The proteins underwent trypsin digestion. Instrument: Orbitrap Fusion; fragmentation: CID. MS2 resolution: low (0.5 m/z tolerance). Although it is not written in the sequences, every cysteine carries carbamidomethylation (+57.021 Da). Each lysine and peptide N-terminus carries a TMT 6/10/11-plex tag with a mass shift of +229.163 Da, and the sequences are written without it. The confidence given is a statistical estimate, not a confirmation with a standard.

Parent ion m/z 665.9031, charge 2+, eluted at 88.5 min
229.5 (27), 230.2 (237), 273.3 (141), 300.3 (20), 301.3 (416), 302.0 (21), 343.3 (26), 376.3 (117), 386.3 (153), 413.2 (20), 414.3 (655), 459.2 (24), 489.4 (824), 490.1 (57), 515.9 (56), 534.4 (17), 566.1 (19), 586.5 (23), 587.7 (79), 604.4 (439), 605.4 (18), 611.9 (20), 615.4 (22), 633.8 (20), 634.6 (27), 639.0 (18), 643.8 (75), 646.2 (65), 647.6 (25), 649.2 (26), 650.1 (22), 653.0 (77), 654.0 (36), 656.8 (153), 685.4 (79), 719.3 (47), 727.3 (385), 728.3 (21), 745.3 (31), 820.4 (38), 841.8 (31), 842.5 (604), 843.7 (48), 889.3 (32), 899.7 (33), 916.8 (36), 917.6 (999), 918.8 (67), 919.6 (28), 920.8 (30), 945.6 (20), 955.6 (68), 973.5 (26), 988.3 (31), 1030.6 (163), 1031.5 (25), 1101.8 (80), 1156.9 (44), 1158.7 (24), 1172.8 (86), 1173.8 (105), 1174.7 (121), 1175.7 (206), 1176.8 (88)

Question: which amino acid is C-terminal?
Lysine, symbol K.

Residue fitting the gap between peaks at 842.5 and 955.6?
Spacing 113.1 -> leucine or isoleucine (L/I), residue mass 113.1.

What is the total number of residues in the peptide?
The peptide is 8 residues long.

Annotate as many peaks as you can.
| m/z | ion |
|---|---|
| 376.3 | y1 +K |
| 489.4 | y2 +L |
| 604.4 | y3 +D |
| 917.6 | y6 +PTD |
| 459.2 | y6^2+ |
| 1030.6 | y7 +L |
| 515.9 | y7^2+ |
| 301.3 | b1 +A |
| 414.3 | b2 +L |
| 727.3 | b5 +PTD |
| 842.5 | b6 +D |
| 955.6 | b7 +L |
| 273.3 | a1 |
| 386.3 | a2 |
| 656.8 | precursor-H2O^2+ |
| 605.4 | y3 isotope |
| 728.3 | b5 isotope |
| 843.7 | b6 isotope |
| 1031.5 | y7 isotope |

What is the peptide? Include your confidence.
ALPTDDLK, probability 0.99